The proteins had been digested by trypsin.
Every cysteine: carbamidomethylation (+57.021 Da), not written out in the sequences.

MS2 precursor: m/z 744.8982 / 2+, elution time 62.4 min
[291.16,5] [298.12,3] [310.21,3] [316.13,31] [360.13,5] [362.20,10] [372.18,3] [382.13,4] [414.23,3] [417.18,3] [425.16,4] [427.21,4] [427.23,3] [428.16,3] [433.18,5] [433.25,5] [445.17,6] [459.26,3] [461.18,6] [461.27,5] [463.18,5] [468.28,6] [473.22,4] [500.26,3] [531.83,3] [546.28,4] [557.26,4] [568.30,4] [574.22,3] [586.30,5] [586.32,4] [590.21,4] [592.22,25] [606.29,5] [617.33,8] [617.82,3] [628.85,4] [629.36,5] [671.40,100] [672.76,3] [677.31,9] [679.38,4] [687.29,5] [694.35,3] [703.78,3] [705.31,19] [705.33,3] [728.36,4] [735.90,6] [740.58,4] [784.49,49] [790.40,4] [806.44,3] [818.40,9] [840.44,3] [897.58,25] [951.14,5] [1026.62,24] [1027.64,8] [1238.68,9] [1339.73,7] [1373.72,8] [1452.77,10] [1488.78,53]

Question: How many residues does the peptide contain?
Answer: It contains 14 residues.

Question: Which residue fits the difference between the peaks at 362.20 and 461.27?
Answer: The step is 99.07; valine (V) has residue mass 99.07 and matches it.

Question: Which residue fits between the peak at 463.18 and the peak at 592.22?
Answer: For a gap of 129.04, the match is glutamate (E), with residue mass 129.04.

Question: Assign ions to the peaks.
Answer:
- 291.16: y3
- 362.20: y4
- 461.27: y5
- 671.40: y7
- 784.49: y8
- 897.58: y9
- 1026.62: y10
- 628.85: y12++
- 679.38: y13++
- 463.18: b4
- 592.22: b5
- 705.31: b6
- 818.40: b7
- 1238.68: y12-H2O
- 1339.73: y13-H2O
- 316.13: b3-H2O
- 445.17: b4-H2O
- 574.22: b5-H2O
- 687.29: b6-H2O
- 735.90: precursor-H2O++
- 1488.78: precursor
- 310.21: int(PLV)
- 372.18: int(EEL)
- 468.28: int(PLVAS)
- 629.36: y12++ M+1

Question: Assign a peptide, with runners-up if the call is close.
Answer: MTTEELLPLVASGK
Assignment confidence: 99%

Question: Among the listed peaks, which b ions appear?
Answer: b4, b5, b6 and b7.